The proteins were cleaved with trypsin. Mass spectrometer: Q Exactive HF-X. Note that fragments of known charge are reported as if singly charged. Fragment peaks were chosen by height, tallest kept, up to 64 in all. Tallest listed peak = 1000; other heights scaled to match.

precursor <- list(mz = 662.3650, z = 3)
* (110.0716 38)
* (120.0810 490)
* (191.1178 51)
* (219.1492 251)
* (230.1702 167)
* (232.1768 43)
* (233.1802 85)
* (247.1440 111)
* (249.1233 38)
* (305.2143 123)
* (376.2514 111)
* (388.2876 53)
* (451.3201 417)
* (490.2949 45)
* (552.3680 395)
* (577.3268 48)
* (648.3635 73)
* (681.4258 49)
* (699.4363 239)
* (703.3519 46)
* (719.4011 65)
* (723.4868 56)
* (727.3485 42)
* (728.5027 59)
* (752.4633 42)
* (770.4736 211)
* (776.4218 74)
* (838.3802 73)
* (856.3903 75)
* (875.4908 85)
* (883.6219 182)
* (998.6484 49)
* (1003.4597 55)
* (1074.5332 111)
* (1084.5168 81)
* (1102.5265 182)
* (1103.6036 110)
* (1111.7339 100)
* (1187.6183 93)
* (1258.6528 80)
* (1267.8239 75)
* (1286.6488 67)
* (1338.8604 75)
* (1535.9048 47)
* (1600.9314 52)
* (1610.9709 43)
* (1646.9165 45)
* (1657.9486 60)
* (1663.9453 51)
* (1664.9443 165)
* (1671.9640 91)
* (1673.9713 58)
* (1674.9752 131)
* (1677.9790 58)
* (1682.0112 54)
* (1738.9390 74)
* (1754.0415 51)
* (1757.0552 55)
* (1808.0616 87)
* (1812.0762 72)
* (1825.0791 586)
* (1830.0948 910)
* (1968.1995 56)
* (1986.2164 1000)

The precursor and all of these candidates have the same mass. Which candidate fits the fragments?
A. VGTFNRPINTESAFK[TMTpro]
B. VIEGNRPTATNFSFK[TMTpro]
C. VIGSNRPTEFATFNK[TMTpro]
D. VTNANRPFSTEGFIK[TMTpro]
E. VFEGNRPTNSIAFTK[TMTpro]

Selected: E, VFEGNRPTNSIAFTK[TMTpro]. b and y ion matches: 1 for A, 1 for B, 1 for C, 1 for D and 9 for E.

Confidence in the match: very high
Labelled peaks: [(451.3201, "y1+"), (552.3680, "y2+"), (699.4363, "y3+"), (770.4736, "y4+"), (1738.9390, "y13+"), (247.1440, "b2+"), (703.3519, "b6+"), (1102.5265, "b10+"), (1286.6488, "b12+"), (681.4258, "y3-H2O+"), (752.4633, "y4-H2O+"), (1084.5168, "b10-H2O+"), (219.1492, "a2+"), (1074.5332, "a10+"), (1258.6528, "a12+"), (120.0810, "immonium F"), (305.2143, "intact tag")]